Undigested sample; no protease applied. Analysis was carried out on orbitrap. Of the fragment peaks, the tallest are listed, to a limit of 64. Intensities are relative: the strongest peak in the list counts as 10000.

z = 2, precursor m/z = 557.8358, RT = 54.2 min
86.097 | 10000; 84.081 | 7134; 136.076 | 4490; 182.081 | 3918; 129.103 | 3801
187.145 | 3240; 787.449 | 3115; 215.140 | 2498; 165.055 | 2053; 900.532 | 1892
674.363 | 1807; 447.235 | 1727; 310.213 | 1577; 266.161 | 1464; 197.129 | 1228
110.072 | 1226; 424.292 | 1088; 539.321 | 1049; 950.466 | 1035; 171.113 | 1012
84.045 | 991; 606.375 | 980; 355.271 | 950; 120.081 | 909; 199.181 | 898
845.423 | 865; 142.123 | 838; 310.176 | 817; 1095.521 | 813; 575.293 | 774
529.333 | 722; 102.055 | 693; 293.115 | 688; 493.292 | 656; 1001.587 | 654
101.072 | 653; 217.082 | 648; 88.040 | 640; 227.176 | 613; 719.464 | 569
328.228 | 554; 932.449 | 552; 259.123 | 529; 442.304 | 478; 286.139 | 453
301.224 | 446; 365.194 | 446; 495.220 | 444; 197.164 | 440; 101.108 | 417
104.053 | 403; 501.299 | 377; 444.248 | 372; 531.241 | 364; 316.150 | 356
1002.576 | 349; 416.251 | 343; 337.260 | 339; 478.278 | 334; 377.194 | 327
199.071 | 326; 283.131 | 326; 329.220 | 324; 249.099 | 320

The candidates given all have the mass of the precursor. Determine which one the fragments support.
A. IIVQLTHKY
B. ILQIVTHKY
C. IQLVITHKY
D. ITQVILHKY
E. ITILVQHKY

ITILVQHKY, option E. Matched b and y ions stand at 6 for A, 6 for B, 5 for C, 7 for D and 11 for E.

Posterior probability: 0.99
Annotation: 182.081 y1, 310.176 y2, 447.235 y3, 575.293 y4, 674.363 y5, 787.449 y6, 900.532 y7, 1001.587 y8, 501.299 y8++, 215.140 b2, 328.228 b3, 197.129 b2-H2O, 310.213 b3-H2O, 187.145 a2, 199.181 int(IL-CO), 227.176 int(IL), 266.161 int(HK), 365.194 int(VQH), 478.278 int(LVQH), 493.292 int(VQHK), 84.045 imm Q-NH3, 84.081 imm K-NH3, 86.097 imm L/I, 101.072 imm Q, 101.108 imm K, 110.072 imm H, 136.076 imm Y